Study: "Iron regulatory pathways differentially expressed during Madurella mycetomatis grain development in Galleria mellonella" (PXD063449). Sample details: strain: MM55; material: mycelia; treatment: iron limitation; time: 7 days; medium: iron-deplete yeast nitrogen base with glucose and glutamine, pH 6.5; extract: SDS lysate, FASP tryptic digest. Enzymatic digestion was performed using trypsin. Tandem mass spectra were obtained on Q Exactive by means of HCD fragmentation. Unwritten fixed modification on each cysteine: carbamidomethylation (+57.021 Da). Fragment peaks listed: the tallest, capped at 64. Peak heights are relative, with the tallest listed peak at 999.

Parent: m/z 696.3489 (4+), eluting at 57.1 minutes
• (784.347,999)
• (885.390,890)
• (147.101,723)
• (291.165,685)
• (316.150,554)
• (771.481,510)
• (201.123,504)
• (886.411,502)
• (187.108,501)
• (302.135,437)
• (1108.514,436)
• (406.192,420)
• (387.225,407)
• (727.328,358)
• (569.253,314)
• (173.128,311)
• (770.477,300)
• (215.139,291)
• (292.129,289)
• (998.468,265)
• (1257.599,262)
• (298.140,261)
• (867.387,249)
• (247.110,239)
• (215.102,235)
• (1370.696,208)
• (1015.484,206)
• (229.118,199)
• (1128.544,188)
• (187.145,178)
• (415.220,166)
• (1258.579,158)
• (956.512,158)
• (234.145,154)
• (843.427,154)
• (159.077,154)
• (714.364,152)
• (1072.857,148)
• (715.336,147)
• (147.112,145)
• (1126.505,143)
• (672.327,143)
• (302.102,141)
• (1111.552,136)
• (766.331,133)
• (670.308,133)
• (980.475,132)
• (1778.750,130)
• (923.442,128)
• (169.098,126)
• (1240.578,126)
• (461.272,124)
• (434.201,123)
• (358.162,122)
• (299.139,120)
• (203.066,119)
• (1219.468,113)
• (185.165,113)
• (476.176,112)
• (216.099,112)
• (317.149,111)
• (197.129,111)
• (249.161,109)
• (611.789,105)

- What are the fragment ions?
    147.112 y1 +K
  234.145 y2 +S
  291.165 y3 +G
  406.192 y4 +D
  569.253 y5 +Y
  670.308 y6 +T
  727.328 y7 +G
  784.347 y8 +G
  885.390 y9 +T
  998.468 y10 +L
  1111.552 y11 +L
  201.123 b2 +LS
  316.150 b3 +D
  415.220 b4 +V
  715.336 b13²⁺
  766.331 y8-H2O
  867.387 y9-H2O
  434.201 y9-H2O²⁺
  980.475 y10-H2O
  298.140 b3-H2O
  173.128 a2
  387.225 a4
  159.077 int TG
  187.108 int DV-CO
  187.145 int LT-CO
  197.129 int LT-H2O
  203.066 int SD
  215.102 int DV
  215.139 int LT
  216.099 int TGG
  229.118 int ID
  302.135 int SDV
  358.162 int DLE

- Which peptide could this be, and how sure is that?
  LSDVIDDAKNDKDLELLTGGTYDGSK
Estimated probability: 99%

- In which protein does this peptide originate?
  Multifunctional fusion protein (MMYC01_202841, A0A175W9Z4), residues 421 to 446.